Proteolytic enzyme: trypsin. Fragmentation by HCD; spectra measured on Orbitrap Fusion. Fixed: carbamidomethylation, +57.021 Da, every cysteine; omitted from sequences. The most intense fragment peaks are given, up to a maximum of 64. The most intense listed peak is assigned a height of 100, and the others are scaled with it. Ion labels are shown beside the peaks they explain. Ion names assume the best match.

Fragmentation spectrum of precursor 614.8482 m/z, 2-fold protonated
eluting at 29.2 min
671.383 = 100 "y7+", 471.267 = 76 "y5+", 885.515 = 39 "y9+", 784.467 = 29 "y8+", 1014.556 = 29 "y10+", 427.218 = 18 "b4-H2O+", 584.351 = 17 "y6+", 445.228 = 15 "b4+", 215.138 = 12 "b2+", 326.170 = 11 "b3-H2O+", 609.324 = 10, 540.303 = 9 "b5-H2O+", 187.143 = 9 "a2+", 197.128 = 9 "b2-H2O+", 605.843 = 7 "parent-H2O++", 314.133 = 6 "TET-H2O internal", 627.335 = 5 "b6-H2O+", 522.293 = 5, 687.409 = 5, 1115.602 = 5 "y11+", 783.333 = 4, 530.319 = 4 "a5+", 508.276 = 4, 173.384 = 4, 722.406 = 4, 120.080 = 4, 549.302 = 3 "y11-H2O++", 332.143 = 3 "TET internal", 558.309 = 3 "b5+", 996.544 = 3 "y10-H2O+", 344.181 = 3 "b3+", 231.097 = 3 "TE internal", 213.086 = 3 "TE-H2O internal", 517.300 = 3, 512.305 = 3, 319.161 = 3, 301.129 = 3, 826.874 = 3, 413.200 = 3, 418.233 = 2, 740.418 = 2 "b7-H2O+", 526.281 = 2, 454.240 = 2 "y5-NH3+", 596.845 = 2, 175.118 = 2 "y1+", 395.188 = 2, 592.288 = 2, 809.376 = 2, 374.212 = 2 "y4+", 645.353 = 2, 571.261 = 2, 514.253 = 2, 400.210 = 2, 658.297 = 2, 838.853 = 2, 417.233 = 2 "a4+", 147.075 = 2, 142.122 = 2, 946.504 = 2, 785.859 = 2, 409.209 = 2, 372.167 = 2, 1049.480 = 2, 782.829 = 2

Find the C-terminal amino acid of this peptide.
Arginine, symbol R.

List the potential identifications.
LTETISIPGAAR (near certain, 99%)